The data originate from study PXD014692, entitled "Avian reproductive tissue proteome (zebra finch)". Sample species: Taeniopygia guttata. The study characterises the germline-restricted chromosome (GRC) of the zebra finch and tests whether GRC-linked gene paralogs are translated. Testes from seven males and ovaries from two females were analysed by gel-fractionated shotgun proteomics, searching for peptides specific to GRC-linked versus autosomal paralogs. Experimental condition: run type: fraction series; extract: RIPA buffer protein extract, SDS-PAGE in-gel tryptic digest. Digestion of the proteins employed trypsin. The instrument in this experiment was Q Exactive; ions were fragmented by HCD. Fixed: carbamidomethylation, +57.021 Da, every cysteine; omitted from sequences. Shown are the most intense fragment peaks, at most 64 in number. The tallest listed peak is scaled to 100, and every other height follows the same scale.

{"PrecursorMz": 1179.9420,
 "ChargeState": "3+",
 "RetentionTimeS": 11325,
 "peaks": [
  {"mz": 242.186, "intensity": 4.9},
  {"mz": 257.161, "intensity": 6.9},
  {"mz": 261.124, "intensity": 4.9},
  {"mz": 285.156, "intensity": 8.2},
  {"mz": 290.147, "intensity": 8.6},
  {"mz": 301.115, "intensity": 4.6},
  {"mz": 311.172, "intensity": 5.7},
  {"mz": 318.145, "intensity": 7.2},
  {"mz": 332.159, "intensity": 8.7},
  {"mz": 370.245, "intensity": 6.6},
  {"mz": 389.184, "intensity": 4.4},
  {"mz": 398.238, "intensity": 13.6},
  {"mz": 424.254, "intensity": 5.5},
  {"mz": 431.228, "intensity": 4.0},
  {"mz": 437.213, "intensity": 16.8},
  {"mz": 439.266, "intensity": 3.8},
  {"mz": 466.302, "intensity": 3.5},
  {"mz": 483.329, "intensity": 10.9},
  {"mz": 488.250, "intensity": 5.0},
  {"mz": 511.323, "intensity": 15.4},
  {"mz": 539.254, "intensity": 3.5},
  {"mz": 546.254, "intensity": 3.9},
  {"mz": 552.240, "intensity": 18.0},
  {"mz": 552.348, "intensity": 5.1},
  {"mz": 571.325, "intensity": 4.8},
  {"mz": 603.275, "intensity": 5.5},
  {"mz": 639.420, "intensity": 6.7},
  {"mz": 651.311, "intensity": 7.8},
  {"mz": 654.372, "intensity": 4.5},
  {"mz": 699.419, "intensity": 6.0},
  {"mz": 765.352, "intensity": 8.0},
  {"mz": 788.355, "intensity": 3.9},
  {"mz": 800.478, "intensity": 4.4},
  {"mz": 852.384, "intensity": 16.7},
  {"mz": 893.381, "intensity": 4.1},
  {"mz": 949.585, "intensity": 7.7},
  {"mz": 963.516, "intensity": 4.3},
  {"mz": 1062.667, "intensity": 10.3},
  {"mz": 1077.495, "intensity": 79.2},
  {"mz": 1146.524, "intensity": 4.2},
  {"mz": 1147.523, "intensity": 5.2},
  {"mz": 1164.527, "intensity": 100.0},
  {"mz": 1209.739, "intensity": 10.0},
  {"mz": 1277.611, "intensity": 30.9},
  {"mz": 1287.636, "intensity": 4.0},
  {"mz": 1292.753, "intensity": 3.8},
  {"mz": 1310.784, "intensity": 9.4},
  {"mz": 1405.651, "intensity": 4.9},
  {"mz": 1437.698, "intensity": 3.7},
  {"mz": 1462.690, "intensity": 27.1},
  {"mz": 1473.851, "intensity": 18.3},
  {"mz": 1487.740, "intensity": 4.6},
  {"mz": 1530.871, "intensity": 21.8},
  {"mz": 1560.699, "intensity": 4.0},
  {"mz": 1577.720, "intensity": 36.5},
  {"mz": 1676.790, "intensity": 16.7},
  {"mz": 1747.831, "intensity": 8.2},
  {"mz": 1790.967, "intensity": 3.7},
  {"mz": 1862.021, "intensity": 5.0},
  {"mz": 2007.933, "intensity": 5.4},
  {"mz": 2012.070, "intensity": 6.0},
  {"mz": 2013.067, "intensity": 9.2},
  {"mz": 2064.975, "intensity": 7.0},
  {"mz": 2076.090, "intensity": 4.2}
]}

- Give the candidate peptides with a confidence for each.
  GAGVLLKPGGVLFTYGPYAVDGQISPQSNVDFDR [0.99]

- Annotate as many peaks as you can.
    242.19 int. LK
  257.16 a4
  261.12 int. PY
  285.16 b4
  290.15 y2
  301.12 int. DGQ
  311.17 int. PGGV
  318.15 int. YGP
  332.16 int. PYA
  370.25 a5
  389.18 int. GPYA
  398.24 b5
  424.25 int. PGGVL
  431.23 int. PYAV
  437.21 y3
  483.33 a6
  511.32 b6
  539.25 y9(2+)
  546.25 int. PYAVD
  552.24 y4
  571.33 int. PGGVLF
  603.28 int. PYAVDG
  639.42 b7
  651.31 y5
  765.35 y6
  852.38 y7
  949.59 b11
  1062.67 b12
  1077.50 y9
  1146.52 y10-18
  1147.52 y10-18 M+1
  1164.53 y10
  1209.74 b13
  1277.61 y11
  1310.78 b14
  1462.69 y13
  1473.85 b15
  1530.87 b16
  1560.70 y14-17
  1577.72 y14
  1676.79 y15
  1747.83 y16
  1790.97 b18
  1862.02 b19
  2007.93 y18
  2064.98 y19

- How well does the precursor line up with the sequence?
  Error in ppm: +2.9 (calculated m/z 1179.9386).

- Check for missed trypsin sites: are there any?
  Zero.

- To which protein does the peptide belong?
  Methyltransferase-like 26 (METTL26, H0YYX2), residues 121 to 154.